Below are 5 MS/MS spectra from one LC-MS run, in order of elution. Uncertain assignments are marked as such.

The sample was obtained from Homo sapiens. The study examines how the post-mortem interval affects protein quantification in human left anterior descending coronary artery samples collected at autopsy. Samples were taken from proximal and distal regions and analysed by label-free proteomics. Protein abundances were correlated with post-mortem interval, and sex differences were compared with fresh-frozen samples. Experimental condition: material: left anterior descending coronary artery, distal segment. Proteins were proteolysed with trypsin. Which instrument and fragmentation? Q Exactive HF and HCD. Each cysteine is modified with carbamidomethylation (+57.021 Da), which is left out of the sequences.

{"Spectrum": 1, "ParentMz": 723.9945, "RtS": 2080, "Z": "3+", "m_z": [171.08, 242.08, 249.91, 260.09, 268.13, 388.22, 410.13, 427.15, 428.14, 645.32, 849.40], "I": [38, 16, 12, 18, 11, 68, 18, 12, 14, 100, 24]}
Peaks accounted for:
m/z 171.08: internal P[Oxidation]G
m/z 242.08: b3-H2O+
m/z 260.09: b3+
m/z 268.13: internal P[Oxidation]GP
m/z 388.22: y4+
m/z 427.15: b5-H2O+
m/z 428.14: b5-NH3+
m/z 645.32: y7+
m/z 849.40: y9+
Peptide call: GSDGQP[Oxidation]GPP[Oxidation]GPP[Oxidation]GTAGFP[Oxidation]GSP[Oxidation]GAK 0.30 / other 0.70

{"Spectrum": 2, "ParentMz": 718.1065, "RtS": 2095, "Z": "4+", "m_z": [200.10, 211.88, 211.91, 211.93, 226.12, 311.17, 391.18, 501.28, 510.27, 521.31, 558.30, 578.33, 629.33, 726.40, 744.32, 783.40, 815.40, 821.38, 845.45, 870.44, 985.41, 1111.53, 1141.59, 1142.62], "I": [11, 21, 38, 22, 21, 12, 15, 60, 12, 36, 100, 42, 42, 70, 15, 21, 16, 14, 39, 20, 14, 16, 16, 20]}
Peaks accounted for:
m/z 200.10: internal AGA
m/z 226.12: internal GPA
m/z 311.17: b4-H2O+
m/z 501.28: y5+
m/z 521.31: b6-H2O+
m/z 558.30: y6+
m/z 578.33: b7-H2O+
m/z 629.33: y7+
m/z 726.40: y8+
m/z 783.40: y9+
m/z 815.40: y28+++
m/z 845.45: b10-H2O+
m/z 870.44: y10+
m/z 1111.53: y13+
m/z 1141.59: b14-H2O+
Peptide call: GLTGPIGPP[Oxidation]GPAGAP[Oxidation]GDKGESGPSGPAGPTGAR 0.30 / other 0.70

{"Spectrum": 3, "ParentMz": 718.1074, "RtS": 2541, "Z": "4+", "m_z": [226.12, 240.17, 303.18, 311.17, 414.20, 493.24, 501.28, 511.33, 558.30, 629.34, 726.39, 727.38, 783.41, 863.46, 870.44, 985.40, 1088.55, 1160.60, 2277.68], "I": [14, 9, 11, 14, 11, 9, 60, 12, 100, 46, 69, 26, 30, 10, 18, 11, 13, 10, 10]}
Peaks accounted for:
m/z 226.12: internal GPA
m/z 303.18: y3+
m/z 311.17: b4-H2O+
m/z 414.20: internal P[Oxidation]GDK
m/z 493.24: internal PP[Oxidation]GPAG
m/z 501.28: y5+
m/z 558.30: y6+
m/z 629.34: y7+
m/z 726.39: y8+
m/z 783.41: y9+
m/z 863.46: b10+
m/z 870.44: y10+
Peptide call: GLTGPIGPP[Oxidation]GPAGAP[Oxidation]GDKGESGPSGPAGPTGAR 0.30 / other 0.70

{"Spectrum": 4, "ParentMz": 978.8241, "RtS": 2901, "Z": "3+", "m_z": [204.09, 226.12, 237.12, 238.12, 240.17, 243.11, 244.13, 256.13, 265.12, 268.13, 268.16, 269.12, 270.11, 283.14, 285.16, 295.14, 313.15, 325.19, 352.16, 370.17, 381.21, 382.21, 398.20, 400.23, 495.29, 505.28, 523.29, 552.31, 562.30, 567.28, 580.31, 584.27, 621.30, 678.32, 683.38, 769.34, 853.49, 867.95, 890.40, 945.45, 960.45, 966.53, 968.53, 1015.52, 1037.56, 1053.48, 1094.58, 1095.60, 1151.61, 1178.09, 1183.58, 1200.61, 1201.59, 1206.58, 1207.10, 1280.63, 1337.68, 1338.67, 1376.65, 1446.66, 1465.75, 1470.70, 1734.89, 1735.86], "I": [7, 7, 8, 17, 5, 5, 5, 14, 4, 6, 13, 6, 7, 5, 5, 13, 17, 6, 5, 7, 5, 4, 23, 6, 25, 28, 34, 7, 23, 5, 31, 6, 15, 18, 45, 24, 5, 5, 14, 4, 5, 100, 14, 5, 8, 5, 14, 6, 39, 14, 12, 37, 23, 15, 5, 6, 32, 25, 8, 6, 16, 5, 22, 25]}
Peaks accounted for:
m/z 226.12: internal QP
m/z 238.12: b3-H2O+
m/z 244.13: internal DK
m/z 256.13: b3+
m/z 268.13: internal GPP[Oxidation]
m/z 268.16: internal GPI
m/z 270.11: internal PGD
m/z 283.14: internal GQP
m/z 285.16: a4+
m/z 295.14: b4-H2O+
m/z 313.15: b4+
m/z 325.19: internal GPIG
m/z 381.21: internal IGPP[Oxidation]
m/z 398.20: internal PGDK
m/z 400.23: y4+
m/z 495.29: a6+
m/z 505.28: b6-H2O+
m/z 523.29: b6+
m/z 562.30: b7-H2O+
m/z 580.31: b7+
m/z 584.27: internal PGDKGE
m/z 683.38: y7+
m/z 853.49: y9+
m/z 867.95: y19++
m/z 966.53: y10+
m/z 1015.52: b12+
m/z 1037.56: y11+
m/z 1094.58: y12+
m/z 1151.61: y13+
m/z 1178.09: y26++
m/z 1183.58: b14-NH3+
m/z 1200.61: b14+
m/z 1206.58: y27++
m/z 1280.63: b15-NH3+
m/z 1337.68: y15+
m/z 1465.75: y16+
m/z 1734.89: y19+
Peptide call: GPTGPIGPP[Oxidation]GPAGQPGDKGEGGAP[Oxidation]GLP[Oxidation]GIAGPR 0.35 / other 0.65

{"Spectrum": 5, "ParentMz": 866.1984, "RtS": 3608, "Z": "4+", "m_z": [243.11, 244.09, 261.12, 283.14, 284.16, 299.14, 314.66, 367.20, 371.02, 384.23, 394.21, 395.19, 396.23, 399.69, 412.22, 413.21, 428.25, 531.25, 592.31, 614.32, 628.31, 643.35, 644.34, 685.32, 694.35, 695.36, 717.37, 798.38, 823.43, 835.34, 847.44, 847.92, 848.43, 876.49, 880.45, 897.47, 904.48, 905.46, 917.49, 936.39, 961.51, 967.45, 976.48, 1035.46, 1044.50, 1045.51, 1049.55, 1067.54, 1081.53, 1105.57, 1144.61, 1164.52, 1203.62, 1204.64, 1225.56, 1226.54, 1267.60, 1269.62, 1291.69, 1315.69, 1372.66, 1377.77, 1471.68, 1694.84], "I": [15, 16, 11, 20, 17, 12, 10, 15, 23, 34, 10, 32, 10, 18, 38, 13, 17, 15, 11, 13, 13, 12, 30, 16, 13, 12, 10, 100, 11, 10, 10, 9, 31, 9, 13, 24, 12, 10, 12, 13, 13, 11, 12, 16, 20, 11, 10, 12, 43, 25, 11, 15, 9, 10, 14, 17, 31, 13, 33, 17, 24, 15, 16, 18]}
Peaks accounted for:
m/z 244.09: internal GEG
m/z 283.14: internal QGP
m/z 284.16: internal GIP[Oxidation]
m/z 299.14: b4+
m/z 314.66: y6++
m/z 384.23: a5+
m/z 394.21: b5-H2O+
m/z 396.23: internal LQGP
m/z 399.69: y8++
m/z 412.22: b5+
m/z 428.25: internal LKGE
m/z 531.25: y5+
m/z 628.31: y6+
m/z 685.32: y7+
m/z 695.36: b8+
m/z 798.38: y8+
m/z 823.43: b9+
m/z 880.45: b10+
m/z 1081.53: y11+
m/z 1105.57: b13+
m/z 1267.60: y13+
m/z 1315.69: b15+
Peptide call: GPSGIP[Oxidation]GLQGPAGPIGP[Oxidation]QGLP[Oxidation]GLKGEP[Oxidation]GLP[Oxidation]GPP[Oxidation]GEGR 0.25 / GPSGIP[Oxidation]GLQGPAGP[Oxidation]IGPQGLP[Oxidation]GLKGEP[Oxidation]GLP[Oxidation]GPP[Oxidation]GEGR 0.10 / other 0.65
Too few site-determining ions to place the modification firmly.